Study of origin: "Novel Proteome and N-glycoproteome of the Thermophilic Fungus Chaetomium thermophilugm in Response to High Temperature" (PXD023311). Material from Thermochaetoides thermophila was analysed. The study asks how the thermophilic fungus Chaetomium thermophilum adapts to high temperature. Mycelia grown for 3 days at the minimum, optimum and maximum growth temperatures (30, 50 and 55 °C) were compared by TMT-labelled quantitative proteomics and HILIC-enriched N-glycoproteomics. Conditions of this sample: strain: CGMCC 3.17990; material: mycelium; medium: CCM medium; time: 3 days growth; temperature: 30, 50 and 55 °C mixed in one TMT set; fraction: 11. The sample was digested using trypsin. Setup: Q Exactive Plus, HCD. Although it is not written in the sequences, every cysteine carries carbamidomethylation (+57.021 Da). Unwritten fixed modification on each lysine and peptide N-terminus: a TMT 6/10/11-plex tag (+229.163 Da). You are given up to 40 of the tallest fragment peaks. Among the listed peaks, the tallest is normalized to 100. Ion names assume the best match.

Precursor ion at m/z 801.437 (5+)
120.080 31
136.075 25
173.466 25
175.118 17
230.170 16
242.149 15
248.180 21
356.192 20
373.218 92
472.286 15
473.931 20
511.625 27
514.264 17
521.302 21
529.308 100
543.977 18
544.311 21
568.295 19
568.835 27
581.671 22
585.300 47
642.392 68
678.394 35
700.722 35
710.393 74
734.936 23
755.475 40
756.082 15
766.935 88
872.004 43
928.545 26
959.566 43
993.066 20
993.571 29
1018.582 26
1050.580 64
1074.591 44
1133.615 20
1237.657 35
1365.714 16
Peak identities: [(120.080, "imm F"), (136.075, "imm Y"), (175.118, "y1"), (230.170, "tag ion"), (242.149, "int. LQ"), (356.192, "y3-NH3"), (373.218, "y3"), (472.286, "y4"), (473.931, "b9^3+"), (511.625, "b10^3+"), (514.264, "b2"), (521.302, "b3-CH4SO"), (529.308, "y5"), (543.977, "b11^3+"), (544.311, "b11^3+ M+1"), (568.295, "int. PILED"), (568.835, "b6^2+"), (581.671, "b12^3+"), (585.300, "b3"), (642.392, "y6"), (700.722, "b15^3+"), (710.393, "b9^2+"), (755.475, "y7"), (766.935, "b10^2+"), (872.004, "b12^2+"), (928.545, "b13^2+"), (959.566, "y9"), (993.066, "b14^2+"), (993.571, "b14^2+ M+1"), (1050.580, "b15^2+"), (1074.591, "y10"), (1133.615, "b17-H2O^2+"), (1237.657, "y11"), (1365.714, "y12")]
Assignment: M[+15.9949]HAPPKPADIPILEDPSILQQYDGFLLGVPTR
ID confidence: near certain, 99%
Lower-ranked matches: none found
Modifications: oxidation on M1 | Calculated mass: 4002.1694 Da | Matched intensity: 89% | Bond coverage: 20 of 31 | From protein: Putative cytoplasm protein (CTHT_0055190, G0SBY0) | Position in protein: 51-82 | Measured neutral mass: 4002.149 Da | Residues the ladder does not order: M1-H2, P4-K6, P7-D9, P16-Q20, G24-F25, P30-T31